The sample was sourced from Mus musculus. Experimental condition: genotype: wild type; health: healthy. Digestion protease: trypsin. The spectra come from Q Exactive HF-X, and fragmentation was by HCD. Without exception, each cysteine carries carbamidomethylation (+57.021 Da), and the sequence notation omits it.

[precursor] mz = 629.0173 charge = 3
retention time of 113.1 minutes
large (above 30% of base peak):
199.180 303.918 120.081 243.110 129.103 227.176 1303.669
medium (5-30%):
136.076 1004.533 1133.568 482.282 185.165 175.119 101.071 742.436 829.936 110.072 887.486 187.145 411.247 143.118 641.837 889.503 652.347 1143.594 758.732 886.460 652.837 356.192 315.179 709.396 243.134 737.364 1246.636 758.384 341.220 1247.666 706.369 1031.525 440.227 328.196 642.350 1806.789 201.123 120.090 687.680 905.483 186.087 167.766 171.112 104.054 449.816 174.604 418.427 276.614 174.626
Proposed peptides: {"LLGGQIGLEDFIFAHVR": 0.99}
PTMs: none
Formula: C88H137N23O23
Calculated monoisotopic mass: 1884.0258 Da
Error: +2.3 ppm
Share of listed intensity explained: 58%
Cleavages seen: 12 of 16
Protein's organism: Mus musculus
Fragment assignments: 199.180 a2+, 120.081 Imm-F, 243.110 int. GGQ, 227.176 b2+, 1303.669 y11+, 1004.533 y8+, 1133.568 y9+, 482.282 y4+, 175.119 y1+, 101.071 Imm-Q, 742.436 y6+, 829.936 y15++, 110.072 Imm-H, 411.247 y3+, 143.118 int. LG-CO, 889.503 y7+, 652.347 y11++, 1143.594 b11+, 356.192 int. LGGQ, 315.179 y5++, 243.134 int. LE, 1246.636 y10+, 341.220 b4+, 186.087 int. GQ, 171.112 int. LG